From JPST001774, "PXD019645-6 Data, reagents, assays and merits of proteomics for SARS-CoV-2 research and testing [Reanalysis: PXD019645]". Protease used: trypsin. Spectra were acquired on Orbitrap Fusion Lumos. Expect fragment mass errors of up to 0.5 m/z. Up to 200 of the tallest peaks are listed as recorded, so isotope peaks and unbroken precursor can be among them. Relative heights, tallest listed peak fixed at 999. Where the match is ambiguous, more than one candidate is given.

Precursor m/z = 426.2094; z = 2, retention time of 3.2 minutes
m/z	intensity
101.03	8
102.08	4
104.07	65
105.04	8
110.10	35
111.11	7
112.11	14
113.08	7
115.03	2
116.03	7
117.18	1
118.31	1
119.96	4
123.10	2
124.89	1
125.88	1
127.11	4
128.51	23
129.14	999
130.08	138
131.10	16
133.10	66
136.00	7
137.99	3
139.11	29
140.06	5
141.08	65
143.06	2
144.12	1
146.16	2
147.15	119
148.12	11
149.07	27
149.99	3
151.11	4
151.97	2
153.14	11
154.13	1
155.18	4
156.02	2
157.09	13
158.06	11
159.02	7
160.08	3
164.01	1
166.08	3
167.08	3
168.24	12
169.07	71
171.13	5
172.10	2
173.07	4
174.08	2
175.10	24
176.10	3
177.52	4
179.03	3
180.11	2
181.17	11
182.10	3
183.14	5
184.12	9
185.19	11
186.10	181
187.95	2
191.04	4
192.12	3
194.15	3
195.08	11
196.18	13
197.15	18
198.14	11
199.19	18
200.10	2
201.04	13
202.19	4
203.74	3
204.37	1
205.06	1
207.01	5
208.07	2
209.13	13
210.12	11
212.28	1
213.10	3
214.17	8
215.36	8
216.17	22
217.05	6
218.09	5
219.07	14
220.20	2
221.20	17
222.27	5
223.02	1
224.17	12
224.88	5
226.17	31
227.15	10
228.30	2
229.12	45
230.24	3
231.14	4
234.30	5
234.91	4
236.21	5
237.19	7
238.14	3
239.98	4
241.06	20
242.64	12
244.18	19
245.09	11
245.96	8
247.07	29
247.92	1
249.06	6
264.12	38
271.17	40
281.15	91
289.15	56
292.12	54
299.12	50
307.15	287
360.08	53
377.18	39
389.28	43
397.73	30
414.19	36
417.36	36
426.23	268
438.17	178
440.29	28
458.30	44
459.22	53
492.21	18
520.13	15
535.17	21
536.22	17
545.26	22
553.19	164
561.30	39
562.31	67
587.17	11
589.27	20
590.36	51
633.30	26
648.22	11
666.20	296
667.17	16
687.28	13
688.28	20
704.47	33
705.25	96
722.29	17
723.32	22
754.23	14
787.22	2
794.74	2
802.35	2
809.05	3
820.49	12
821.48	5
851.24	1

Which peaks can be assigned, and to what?
immonium M 104.07, y1-18 129.14, y1 147.15, b2-17 169.07, b2 186.10, a3 271.17, b3-18 281.15, y2-18 289.15, b3 299.12, y2 307.15, y6(2+) 397.73, b4 414.19, y3 438.17, y4-18 535.17, b5 545.26, y4 553.19, y5 666.20, y5 iso1 667.17, b6-17 688.28, b6 705.25

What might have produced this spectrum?
GKLDMC(+57.02)K
How sure: 99%
Next best: none

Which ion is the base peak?
The peak at m/z 129.14 comes from y1-18, that is, the last residue (K), charge 1+ after loss of water.